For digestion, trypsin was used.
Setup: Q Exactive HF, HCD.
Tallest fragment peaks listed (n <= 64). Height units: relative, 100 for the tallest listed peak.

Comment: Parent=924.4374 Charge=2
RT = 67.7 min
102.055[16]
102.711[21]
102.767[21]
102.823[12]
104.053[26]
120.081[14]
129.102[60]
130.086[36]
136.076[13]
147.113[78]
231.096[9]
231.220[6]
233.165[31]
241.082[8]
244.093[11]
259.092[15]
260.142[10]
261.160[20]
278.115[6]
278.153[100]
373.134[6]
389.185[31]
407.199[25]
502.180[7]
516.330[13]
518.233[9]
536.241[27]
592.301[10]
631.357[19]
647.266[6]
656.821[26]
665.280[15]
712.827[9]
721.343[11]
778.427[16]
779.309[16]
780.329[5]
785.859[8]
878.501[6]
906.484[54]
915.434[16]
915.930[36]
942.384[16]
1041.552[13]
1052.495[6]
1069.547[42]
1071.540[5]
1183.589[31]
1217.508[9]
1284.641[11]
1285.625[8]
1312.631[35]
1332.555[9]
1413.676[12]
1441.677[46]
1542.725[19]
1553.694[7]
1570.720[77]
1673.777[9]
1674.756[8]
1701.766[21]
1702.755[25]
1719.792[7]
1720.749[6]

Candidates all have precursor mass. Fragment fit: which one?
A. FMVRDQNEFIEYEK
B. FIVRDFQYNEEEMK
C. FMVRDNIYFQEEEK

B
Matches among the b and y ions: 2 for A, 23 for B and 2 for C.

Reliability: secure
Peak annotations:
278.153,y2
147.113,y1
1570.720,b12
129.102,y1-H2O
906.484,b7
1441.677,b11
1069.547,b8
915.930,precursor-NH3++
130.086,y1-NH3
1312.631,b10
233.165,a2
389.185,y3-H2O
1183.589,b9
536.241,y4
104.053,immonium M
656.821,b10++
407.199,y3
1701.766,b13
261.160,b2
631.357,b5
1542.725,a12
102.055,immonium E
942.384,y7
915.434,precursor-H2O++
778.427,b6
259.092,internal-EE
665.280,y5
120.081,immonium F
516.330,b4
1041.552,a8
136.076,immonium Y
1413.676,a11
244.093,internal-NE
721.343,b11++
1284.641,a10
592.301,b9++
260.142,y2-H2O
1217.508,y9
518.233,y4-H2O
1332.555,y10
712.827,b11-NH3++
231.096,internal-EE-CO
785.859,b12++
241.082,internal-EE-H2O
1553.694,b12-NH3
502.180,internal-NEEE
647.266,y5-H2O
373.134,internal-NEE
278.115,internal-YN